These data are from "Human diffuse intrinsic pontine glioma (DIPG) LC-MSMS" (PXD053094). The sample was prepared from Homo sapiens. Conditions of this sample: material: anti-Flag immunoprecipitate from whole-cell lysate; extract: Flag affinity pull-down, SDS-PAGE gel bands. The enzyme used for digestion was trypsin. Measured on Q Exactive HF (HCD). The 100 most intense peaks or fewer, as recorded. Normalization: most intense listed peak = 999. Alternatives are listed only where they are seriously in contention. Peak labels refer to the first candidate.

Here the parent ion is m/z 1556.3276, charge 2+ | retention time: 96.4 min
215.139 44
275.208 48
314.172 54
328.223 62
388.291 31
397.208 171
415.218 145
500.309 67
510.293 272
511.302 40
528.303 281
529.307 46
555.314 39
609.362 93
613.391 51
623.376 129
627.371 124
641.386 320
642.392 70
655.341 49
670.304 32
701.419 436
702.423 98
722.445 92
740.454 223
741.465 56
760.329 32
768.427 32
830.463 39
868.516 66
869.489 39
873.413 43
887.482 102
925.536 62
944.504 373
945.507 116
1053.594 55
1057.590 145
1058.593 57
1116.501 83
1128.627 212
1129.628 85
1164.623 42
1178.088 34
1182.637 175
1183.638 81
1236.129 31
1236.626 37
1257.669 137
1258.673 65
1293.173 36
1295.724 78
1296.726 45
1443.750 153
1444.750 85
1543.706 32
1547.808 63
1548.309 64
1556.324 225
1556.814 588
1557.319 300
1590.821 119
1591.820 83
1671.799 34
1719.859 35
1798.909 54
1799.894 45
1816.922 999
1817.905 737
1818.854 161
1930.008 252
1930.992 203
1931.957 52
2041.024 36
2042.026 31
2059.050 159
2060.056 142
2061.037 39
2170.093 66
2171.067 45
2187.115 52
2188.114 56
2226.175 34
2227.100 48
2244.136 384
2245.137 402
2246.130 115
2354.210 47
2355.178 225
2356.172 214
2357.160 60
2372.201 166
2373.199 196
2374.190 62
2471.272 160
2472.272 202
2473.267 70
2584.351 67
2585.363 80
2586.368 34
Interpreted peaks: 215.139 internal IT; 275.208 y(2); 314.172 b(3); 328.223 internal ITL; 388.291 y(3); 397.208 b(4)-H2O; 415.218 b(4); 500.309 y(4)-NH3; 510.293 b(5)-H2O; 528.303 b(5); 529.307 b(5) isotope; 555.314 internal PSEIK; 613.391 a(6); 623.376 b(6)-H2O; 641.386 b(6); 642.392 b(6) isotope; 701.419 y(6); 702.423 y(6) isotope; 722.445 b(7)-H2O; 740.454 b(7); 760.329 internal PEFWEA; 830.463 y(7); 868.516 b(8); 887.482 y(8); 925.536 b(9); 944.504 y(9); 945.507 y(9) isotope; 1053.594 b(10); 1057.590 y(10); 1058.593 y(10) isotope; 1128.627 y(11); 1129.628 y(11) isotope; 1164.623 b(11)-H2O; 1178.088 y(21)-NH3++; 1182.637 b(11); 1183.638 b(11) isotope; 1236.129 y(22)++; 1236.626 y(22)++ isotope; 1257.669 y(12); 1258.673 y(12) isotope; 1295.724 b(12); 1296.726 b(12) isotope; 1443.750 y(13); 1444.750 y(13) isotope; 1547.808 precursor-NH3++; 1548.309 precursor-NH3++ isotope; 1556.324 precursor++; 1556.814 precursor++ isotope; 1557.319 precursor++ 2nd isotope; 1590.821 y(14); 1591.820 y(14) isotope; 1719.859 y(15); 1798.909 y(16)-H2O; 1816.922 y(16); 1930.008 y(17); 2041.024 y(18)-H2O; 2042.026 y(18)-H2O isotope; 2059.050 y(18); 2060.056 y(18) isotope; 2170.093 y(19)-NH3; 2187.115 y(19); 2188.114 y(19) isotope; 2227.100 y(20)-NH3; 2244.136 y(20); 2245.137 y(20) isotope; 2246.130 y(20) 2nd isotope; 2372.201 y(21); 2373.199 y(21) isotope; 2374.190 y(21) 2nd isotope; 2471.272 y(22); 2472.272 y(22) isotope; 2473.267 y(22) 2nd isotope; 2584.351 y(23); 2585.363 y(23) isotope; 2586.368 y(23) 2nd isotope
Assignment: AEITLLVQGQELPEFWEALGGEPSEIKK, probability 0.99
Modified residues: none
Formula: C142H223N33O45
Intensity explained: 80%
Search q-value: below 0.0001
Protein match: Protein flightless-1 homolog (FLII, Q13045)
Organism: Homo sapiens
Observed mass: 3110.641 Da
Order taken from the database: A1-I3, P23-E25